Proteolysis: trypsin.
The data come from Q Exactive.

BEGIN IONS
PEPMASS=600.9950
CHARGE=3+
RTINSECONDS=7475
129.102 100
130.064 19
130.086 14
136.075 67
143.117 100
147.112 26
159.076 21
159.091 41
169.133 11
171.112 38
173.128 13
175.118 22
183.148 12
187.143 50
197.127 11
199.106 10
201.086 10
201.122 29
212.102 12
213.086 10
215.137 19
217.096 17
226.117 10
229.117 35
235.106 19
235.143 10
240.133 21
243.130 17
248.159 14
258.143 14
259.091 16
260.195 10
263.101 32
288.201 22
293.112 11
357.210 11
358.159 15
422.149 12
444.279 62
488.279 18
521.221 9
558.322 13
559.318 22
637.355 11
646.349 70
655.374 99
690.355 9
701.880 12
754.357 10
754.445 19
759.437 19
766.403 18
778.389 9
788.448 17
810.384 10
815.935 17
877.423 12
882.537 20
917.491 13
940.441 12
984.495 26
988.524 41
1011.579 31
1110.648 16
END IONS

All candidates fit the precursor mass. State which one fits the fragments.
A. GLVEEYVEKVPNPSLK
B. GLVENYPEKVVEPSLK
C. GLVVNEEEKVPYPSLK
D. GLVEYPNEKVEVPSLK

A, sequence GLVEEYVEKVPNPSLK. Matched fragment ions of the b and y series: 14 for A, 7 for B, 6 for C and 7 for D.

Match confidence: very high, 99%
What each peak is:
129.10  y_1-18
130.09  y_1-17
136.08  imm Y
143.12  a_2
147.11  y_1
171.11  b_2
260.20  y_2
357.21  internal-VEK
358.16  internal-VEE
444.28  y_4
521.22  internal-VEEY
558.32  y_5
637.36  y_11(2+)
655.37  y_6
701.88  y_12(2+)
754.45  y_7
766.40  y_13(2+)
815.94  y_14(2+)
882.54  y_8
1011.58  y_9
1110.65  y_10